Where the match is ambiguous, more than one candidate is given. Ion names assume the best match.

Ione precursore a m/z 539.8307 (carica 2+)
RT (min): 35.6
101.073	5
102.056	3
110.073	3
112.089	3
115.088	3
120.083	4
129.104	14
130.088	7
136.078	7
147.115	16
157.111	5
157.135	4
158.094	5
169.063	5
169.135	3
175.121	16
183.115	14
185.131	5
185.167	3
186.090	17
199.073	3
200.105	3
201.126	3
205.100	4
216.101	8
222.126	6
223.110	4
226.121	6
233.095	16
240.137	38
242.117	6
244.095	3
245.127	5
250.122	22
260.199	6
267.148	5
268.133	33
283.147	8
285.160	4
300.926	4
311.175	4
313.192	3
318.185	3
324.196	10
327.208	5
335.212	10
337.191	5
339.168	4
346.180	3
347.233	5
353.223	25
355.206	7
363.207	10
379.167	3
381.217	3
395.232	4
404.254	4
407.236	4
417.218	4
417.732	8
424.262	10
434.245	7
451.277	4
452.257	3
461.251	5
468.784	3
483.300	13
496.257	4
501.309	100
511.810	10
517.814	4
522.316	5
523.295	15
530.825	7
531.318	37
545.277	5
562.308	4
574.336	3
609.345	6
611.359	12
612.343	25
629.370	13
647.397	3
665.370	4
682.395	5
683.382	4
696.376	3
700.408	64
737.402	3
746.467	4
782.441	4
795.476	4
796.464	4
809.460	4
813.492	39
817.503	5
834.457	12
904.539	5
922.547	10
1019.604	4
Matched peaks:
- y1, 175.12
- y6, 696.38
- y7, 809.46
- y8, 922.55
- b5, 647.40
- b6, 746.47
- b7, 817.50
- b8, 904.54
- y1-H2O, 157.11
- y1-NH3, 158.09
- y2-NH3, 245.13
- parent-H2O++, 530.83
- parent-NH3++, 531.32
- imm(R-NH3), 112.09
- imm(Y), 136.08
Proposed peptide: RLLYTVASR (0.90)
Elemental formula: C48H83N15O13
Monoisotopic mass: 1077.6295 Da
Explained intensity: 13%
Cleavages seen: 7 of 8
Order not fixed by the main ion series: Y4-T5
Apparently also in the isolation window: NEPQLSAYR, charge 2, m/z 539.28; its peaks: b2 244.10, y4 496.26, y5 609.35, y6 737.40, y7 834.46

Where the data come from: Experimental condition: material: bacterial cells; medium: meat simulation medium; time: exponential growth phase. The digesting enzyme was trypsin. The measurements used Q Exactive HF-X as the mass spectrometer and HCD for fragmentation.